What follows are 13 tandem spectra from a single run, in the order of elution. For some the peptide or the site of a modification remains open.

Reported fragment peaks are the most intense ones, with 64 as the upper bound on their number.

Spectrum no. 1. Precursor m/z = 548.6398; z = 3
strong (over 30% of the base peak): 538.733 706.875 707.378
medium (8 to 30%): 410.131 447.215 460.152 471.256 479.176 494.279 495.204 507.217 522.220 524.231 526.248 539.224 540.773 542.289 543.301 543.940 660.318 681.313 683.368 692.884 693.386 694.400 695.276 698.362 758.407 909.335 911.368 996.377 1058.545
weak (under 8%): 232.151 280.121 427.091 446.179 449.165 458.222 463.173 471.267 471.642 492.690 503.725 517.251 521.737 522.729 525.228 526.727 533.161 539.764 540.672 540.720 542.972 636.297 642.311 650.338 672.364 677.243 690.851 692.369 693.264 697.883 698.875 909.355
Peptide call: no peptide assigned
Precursor neutral mass: 1642.898 Da

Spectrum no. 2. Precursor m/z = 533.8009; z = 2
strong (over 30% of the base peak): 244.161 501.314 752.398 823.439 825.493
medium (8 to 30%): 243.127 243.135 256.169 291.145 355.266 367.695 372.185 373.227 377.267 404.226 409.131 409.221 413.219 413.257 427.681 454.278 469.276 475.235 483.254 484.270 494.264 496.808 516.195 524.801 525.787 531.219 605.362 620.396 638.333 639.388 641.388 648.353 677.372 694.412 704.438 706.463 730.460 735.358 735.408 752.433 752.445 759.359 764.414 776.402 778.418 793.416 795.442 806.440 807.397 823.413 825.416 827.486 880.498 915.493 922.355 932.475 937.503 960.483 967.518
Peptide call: VSQNLAHIGK
Confidence in the match: 60%
Runners-up: another sequence or form - 40%
Precursor neutral mass: 1065.587 Da
Peaks accounted for: 454.278 [y4] | 484.270 [y9^2] | 524.801 [p-H2O^2] | 735.408 [y7-NH3] | 752.445 [y7] | 880.498 [y8] | 967.518 [y9]

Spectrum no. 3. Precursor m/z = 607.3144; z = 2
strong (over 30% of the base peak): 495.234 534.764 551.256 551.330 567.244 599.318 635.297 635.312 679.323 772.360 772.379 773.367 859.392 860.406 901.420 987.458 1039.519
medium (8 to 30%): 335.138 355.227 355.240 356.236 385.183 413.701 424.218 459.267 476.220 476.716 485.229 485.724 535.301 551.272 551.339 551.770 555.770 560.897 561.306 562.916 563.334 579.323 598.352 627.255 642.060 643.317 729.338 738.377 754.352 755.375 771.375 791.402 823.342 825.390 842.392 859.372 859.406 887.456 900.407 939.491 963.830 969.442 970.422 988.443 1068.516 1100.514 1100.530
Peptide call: IIQSHPDFEK
Confidence in the match: 95%
Runners-up: nothing close
Bonds covered: 6 of 9 | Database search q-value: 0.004 | Taxon: Candidatus Lokiarchaeum | Precursor neutral mass: 1212.614 Da
Peaks accounted for: 485.229 [y8-H2O^2] | 551.330 [a5] | 561.306 [b5-H2O] | 579.323 [b5] | 635.297 [y5] | 754.352 [y6-H2O] | 772.360 [y6] | 791.402 [b7] | 859.392 [y7] | 969.442 [y8-H2O] | 970.422 [y8-NH3] | 987.458 [y8] | 1100.530 [y9]

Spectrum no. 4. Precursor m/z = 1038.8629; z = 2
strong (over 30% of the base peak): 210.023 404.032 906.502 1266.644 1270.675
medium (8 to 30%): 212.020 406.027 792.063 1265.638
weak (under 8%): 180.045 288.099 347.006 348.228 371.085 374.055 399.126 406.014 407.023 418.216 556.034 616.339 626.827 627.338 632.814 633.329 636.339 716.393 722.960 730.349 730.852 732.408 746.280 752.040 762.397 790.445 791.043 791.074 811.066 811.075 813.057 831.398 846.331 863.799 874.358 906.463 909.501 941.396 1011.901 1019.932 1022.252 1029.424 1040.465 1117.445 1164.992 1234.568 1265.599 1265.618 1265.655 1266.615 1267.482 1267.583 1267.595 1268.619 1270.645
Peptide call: unidentified
Precursor neutral mass: 2075.711 Da

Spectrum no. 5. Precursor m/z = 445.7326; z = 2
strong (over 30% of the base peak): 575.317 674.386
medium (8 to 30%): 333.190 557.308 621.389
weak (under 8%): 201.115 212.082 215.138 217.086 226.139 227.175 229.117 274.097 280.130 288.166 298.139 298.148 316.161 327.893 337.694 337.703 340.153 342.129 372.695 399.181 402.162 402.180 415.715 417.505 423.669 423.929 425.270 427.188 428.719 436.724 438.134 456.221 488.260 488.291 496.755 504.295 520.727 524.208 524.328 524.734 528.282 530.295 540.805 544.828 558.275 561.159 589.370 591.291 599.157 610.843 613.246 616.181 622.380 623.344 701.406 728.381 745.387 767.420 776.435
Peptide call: no reliable match
Precursor neutral mass: 889.451 Da

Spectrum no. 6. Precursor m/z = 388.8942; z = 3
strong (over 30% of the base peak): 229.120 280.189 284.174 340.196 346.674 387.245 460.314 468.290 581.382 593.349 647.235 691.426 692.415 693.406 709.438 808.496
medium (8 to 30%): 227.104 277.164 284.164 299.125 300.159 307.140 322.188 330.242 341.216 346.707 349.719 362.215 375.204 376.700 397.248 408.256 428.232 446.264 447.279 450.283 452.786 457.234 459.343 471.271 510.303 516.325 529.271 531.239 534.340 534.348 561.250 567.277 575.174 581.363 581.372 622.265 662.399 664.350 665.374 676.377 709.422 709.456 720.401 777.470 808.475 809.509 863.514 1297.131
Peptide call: GADLVQLALHK
Confidence in the match: 95%
Runners-up: nothing close
Bonds covered: 6 of 10 | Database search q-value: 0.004 | Taxon: Candidatus Lokiarchaeum | Precursor neutral mass: 1163.661 Da
Peaks accounted for: 284.174 [y2] | 341.216 [int. LVQ] | 346.707 [y6-NH3^2] | 397.248 [y3] | 450.283 [y4-H2O] | 452.786 [y8-NH3^2] | 468.290 [y4] | 510.303 [y9-NH3^2] | 567.277 [b6-NH3] | 581.372 [y5] | 692.415 [y6-NH3] | 709.438 [y6] | 808.496 [y7] | 863.514 [b9-H2O]

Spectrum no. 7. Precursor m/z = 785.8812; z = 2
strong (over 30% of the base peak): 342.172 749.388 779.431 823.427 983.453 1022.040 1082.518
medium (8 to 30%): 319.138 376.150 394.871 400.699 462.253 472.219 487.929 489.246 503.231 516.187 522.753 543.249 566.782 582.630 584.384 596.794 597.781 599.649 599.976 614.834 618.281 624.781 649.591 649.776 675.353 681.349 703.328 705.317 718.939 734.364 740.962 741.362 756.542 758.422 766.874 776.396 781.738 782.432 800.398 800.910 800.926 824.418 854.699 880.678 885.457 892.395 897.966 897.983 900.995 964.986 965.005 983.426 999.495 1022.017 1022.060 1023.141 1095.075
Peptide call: INNFVC(cam)FEDATIK
Confidence in the match: 75%
Runners-up: another sequence or form - 25%
Precursor neutral mass: 1569.748 Da
Peaks accounted for: 342.172 [b3] | 472.219 [b4-NH3] | 489.246 [b4] | 823.427 [y7] | 983.453 [y8] | 1082.518 [y9]

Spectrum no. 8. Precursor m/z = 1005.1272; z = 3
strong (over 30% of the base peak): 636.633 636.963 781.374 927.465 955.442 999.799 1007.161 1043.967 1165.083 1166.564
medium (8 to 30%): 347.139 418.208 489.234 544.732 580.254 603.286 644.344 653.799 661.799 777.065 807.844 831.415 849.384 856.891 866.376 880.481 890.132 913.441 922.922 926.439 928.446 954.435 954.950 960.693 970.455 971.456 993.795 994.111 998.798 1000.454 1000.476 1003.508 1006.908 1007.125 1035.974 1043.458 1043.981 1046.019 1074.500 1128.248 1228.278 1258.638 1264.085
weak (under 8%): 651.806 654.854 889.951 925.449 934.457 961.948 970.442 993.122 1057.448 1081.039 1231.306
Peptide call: no confident match
Precursor neutral mass: 3012.360 Da

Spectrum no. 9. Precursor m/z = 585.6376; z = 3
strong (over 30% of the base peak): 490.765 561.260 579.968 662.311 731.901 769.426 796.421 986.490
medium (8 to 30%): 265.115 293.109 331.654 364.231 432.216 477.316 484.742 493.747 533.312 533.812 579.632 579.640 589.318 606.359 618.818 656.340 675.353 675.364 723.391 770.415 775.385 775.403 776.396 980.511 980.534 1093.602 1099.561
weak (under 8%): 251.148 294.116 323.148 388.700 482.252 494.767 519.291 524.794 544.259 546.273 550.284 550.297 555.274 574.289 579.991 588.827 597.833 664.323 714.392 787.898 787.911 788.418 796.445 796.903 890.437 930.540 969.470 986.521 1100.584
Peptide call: unidentified
Precursor neutral mass: 1753.891 Da

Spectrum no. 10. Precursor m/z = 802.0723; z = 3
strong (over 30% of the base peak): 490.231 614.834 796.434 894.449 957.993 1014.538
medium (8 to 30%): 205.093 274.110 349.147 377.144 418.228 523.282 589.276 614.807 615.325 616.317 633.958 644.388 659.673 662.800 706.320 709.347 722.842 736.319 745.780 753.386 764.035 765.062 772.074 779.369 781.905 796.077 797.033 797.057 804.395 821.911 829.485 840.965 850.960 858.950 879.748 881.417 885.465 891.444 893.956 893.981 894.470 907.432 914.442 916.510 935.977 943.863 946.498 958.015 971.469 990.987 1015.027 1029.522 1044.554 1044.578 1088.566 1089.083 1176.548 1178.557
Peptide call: unidentified
Precursor neutral mass: 2403.195 Da

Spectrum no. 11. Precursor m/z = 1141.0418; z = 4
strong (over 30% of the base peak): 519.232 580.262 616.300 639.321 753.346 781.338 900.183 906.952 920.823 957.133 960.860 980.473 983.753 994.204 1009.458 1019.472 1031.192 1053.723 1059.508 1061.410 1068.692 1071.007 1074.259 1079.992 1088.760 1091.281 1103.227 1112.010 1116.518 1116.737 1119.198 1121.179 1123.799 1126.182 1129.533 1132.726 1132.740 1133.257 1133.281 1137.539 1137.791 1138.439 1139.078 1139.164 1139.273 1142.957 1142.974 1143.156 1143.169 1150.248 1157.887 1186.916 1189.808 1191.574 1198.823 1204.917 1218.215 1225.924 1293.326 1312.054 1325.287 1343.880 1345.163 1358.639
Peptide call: not identified
Precursor neutral mass: 4560.138 Da

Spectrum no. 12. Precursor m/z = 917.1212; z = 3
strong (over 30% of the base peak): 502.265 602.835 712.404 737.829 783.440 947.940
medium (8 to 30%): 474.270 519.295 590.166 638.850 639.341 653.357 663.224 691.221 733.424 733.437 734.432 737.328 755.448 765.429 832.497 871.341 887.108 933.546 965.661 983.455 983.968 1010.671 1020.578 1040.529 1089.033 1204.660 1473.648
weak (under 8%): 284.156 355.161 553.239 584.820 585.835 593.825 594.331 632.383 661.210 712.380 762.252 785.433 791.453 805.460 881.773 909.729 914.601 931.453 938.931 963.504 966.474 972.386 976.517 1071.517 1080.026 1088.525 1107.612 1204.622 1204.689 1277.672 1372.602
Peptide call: not identified
Precursor neutral mass: 2748.342 Da

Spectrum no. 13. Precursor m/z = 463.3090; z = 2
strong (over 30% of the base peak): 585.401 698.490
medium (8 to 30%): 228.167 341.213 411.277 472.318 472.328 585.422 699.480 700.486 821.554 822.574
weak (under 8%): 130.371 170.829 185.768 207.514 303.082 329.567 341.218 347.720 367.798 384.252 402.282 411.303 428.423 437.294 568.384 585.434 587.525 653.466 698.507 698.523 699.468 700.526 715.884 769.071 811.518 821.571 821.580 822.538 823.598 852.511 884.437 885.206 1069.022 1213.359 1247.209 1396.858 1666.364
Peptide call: INLILIAR
Confidence in the match: 30%
Runners-up: another sequence or form - 70%
Precursor neutral mass: 924.603 Da
Peaks accounted for: 341.218 [b3] | 472.328 [y4] | 568.384 [y5-NH3] | 585.401 [y5] | 698.490 [y6]

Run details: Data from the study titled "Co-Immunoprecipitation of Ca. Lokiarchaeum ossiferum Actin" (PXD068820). organism=Candidatus Lokiarchaeum ossiferum. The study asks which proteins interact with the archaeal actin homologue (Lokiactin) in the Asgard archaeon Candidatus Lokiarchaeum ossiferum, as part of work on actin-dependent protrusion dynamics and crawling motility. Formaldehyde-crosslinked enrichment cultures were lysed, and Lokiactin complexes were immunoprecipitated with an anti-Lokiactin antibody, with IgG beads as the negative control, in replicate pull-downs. Conditions of this sample: material: formaldehyde-crosslinked cell lysate; treatment: anti-Lokiactin antibody pull-down; extract: immunoprecipitation, on-bead digest. The protein sample was treated with trypsin for digestion. Note that the instrument was timsTOF HT.